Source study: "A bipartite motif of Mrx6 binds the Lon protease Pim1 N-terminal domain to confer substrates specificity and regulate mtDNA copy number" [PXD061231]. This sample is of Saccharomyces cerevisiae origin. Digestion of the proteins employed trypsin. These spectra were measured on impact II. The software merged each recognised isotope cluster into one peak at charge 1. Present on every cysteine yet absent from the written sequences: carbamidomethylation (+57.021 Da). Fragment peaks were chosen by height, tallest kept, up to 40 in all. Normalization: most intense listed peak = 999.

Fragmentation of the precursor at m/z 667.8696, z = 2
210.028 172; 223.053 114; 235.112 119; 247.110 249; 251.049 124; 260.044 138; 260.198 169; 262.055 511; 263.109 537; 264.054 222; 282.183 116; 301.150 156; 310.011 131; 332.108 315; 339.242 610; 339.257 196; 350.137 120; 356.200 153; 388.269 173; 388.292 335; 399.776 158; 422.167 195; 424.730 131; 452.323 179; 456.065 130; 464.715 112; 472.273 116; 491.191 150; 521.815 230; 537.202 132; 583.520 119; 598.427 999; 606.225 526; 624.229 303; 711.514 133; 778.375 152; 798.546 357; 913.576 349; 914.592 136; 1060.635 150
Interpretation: (pyro)-QYFDSLPLKLK (confidence 0.99)
Mods: cyclisation to pyroglutamate on the N-terminus
Chemical formula: C65H99N13O17
Calculated mass: 1333.7282 Da
Error: -2.7 ppm
Backbone bonds with an ion: 7 of 10
Source protein: Large ribosomal subunit protein mL59 (MRPL25, P23369)
Position in protein: 5-15
Taxon: Saccharomyces cerevisiae
Observed mass: 1333.725 Da
Order not shown by the fragments: Q1-Y2, P7-L8, L10-K11
Fragment annotation: y5 (598.427) | b5-H2O (606.225) | y7 (798.546) | y8 (913.576) | y3 (388.292) | b5 (624.229) | a2 (247.110) | y9-H2O++ (521.815) | b3 (422.167) | LPLK internal (452.323) | y2 (260.198) | y7++ (399.776) | y9 (1060.635) | y6 (711.514) | b4 (537.202) | FDS internal (350.137)